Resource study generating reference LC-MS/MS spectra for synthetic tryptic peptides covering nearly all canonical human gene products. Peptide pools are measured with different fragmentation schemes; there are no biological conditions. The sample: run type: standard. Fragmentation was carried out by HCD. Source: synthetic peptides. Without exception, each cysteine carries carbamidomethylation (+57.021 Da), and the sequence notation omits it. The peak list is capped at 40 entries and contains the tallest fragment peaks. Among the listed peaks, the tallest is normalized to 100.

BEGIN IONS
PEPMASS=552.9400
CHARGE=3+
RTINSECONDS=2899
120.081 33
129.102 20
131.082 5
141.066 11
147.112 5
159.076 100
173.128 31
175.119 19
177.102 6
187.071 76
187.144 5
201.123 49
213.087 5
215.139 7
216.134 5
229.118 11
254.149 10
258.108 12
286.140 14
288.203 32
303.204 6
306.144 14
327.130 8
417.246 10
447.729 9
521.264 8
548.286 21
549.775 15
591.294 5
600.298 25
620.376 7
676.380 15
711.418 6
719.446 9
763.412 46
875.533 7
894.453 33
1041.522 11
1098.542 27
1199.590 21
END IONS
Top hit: DAASLTGFMSKMELR
P(correct): 99%
PTMs: none
Residues the ladder does not order: D1-A2, S4-L5
Annotated peaks: 175.119 y(1), 288.203 y(2), 417.246 y(3), 548.286 y(4), 676.380 y(5), 763.412 y(6), 894.453 y(7), 447.729 y(7)^2+, 1041.522 y(8), 521.264 y(8)^2+, 1098.542 y(9), 549.775 y(9)^2+, 1199.590 y(10), 600.298 y(10)^2+, 187.071 b(2), 258.108 b(3), 591.294 y(10)-H2O^2+, 327.130 b(4)-H2O, 159.076 a(2), 173.128 internal SL-CO, 187.144 internal LT-CO, 201.123 internal SL, 215.139 internal LT, 216.134 internal SK, 306.144 internal TGF, 120.081 immonium F